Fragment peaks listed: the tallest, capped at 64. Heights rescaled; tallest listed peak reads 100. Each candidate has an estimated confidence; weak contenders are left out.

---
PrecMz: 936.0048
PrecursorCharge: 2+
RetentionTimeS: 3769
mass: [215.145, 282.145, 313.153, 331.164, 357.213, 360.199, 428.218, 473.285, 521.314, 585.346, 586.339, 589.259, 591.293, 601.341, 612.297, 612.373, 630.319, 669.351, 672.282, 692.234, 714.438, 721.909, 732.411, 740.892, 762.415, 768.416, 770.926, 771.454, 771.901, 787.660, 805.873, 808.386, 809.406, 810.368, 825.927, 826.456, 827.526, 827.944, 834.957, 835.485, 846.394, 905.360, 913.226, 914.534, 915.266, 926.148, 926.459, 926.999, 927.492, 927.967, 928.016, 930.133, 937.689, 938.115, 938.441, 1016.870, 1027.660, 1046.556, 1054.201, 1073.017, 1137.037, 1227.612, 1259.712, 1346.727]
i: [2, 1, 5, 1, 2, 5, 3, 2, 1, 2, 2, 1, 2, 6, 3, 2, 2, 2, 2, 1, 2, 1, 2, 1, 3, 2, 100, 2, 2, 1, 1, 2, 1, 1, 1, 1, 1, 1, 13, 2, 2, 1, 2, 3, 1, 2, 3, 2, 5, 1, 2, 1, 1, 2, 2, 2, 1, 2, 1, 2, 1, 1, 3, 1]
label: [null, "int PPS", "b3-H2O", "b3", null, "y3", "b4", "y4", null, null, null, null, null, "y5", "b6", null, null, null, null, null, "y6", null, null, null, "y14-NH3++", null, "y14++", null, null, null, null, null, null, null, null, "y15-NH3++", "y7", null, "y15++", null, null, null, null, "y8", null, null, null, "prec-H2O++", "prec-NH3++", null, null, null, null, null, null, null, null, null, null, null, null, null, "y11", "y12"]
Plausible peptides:
- TTQPPSPTFSLLQIGQR (confidence 99%)
PTMs: none
Calculated mass: 1869.9949 Da
Intensity explained: 68%
Bonds covered: 11 of 16
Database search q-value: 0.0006
Protein: Calcium-activated chloride channel regulator 1 (CLCA1, F1MGZ5)
Protein positions: 289-305
Taxon: Bos taurus
Cleavage: one end was not made by the enzyme
Stretches of unproven order: P7-F9, G15-R17

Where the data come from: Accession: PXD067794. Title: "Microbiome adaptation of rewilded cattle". The material is from Bos taurus. Recorded for this sample: material: feces; setting: rewilded free-ranging herd, forest and coastal foraging; extract: microbial cell protein, in-gel tryptic digest. For digestion, trypsin was used. The experiment used timsTOF Pro as its mass spectrometer.